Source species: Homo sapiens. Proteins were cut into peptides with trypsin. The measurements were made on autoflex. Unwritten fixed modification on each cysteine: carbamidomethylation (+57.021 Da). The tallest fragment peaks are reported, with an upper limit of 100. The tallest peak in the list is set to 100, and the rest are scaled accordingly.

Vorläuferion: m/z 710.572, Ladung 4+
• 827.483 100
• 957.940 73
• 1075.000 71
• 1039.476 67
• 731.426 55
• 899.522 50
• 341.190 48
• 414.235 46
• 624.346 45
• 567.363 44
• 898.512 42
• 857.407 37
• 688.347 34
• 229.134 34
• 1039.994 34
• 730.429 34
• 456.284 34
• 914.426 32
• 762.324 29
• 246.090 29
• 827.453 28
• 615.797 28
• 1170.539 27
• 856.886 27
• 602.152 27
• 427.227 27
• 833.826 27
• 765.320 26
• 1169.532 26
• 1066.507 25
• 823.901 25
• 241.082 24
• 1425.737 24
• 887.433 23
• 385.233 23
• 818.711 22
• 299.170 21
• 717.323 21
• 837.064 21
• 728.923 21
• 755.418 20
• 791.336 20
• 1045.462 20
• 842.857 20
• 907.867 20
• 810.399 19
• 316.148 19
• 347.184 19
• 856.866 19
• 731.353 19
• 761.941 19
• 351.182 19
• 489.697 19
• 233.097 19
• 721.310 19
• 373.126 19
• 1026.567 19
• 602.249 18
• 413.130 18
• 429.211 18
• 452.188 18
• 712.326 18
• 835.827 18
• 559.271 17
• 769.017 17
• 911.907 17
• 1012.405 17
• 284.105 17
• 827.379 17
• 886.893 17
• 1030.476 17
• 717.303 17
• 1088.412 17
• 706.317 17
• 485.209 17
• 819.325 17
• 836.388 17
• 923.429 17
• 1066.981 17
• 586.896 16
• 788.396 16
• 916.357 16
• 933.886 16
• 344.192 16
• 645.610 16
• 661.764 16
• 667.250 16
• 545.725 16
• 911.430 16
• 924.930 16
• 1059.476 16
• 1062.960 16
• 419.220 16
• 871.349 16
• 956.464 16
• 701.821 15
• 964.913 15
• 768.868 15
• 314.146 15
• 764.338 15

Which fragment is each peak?
341.190,y3
567.363,y5
730.429,y6
827.483,y7
414.235,y7(2+)
898.512,y8
1026.567,y9
1425.737,y12
857.407,y14(2+)
914.426,y15(2+)
957.940,y16(2+)
1039.476,y17(2+)
1075.000,y18(2+)
836.388,y22(3+)
762.324,b9
1012.405,b11
833.826,b16(2+)
1030.476,y17-18(2+)
1066.507,y18-17(2+)
485.209,b6-18
706.317,precursor-17(4+)
246.090,int(GMG)
624.346,int(PYLLH)

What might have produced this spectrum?
GSGMGLGMAYSNCQHDFQAPYLLHGK
Posterior probability: 0.99
Alternative assignments: n/a